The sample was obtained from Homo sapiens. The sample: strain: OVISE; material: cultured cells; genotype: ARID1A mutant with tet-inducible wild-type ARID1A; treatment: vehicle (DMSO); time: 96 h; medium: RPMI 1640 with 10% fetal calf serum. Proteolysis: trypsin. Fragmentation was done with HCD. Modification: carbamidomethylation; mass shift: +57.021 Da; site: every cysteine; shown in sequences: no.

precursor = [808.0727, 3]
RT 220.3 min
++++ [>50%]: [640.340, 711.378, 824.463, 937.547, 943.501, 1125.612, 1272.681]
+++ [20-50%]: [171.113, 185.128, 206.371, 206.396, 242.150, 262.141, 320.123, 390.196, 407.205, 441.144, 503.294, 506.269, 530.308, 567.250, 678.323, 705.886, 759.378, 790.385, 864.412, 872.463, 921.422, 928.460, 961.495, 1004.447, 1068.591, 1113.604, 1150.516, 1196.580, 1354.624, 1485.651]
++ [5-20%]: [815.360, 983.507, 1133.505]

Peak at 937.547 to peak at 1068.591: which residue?
Observed difference: 131.044. Matching residue: methionine (M). Residue mass: 131.040.

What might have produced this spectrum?
[Acetyl]-LNHVGDWGTQFGMLIAHLQDK (0.99)

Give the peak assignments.
* 711.378 = y6
* 1125.612 = y10
* 824.463 = y7
* 640.340 = y5
* 937.547 = y8
* 1272.681 = y11
* 407.205 = b3
* 1004.447 = b9-H2O
* 921.422 = b8
* 1150.516 = b10
* 390.196 = y3
* 864.412 = b7
* 678.323 = b6
* 1068.591 = y9
* 1354.624 = b12
* 242.150 = a2
* 262.141 = y2
* 567.250 = b10-NH3++
* 185.128 = internal IA
* 1485.651 = b13
* 506.269 = b4
* 1133.505 = b10-NH3

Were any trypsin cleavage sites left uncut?
Zero missed sites.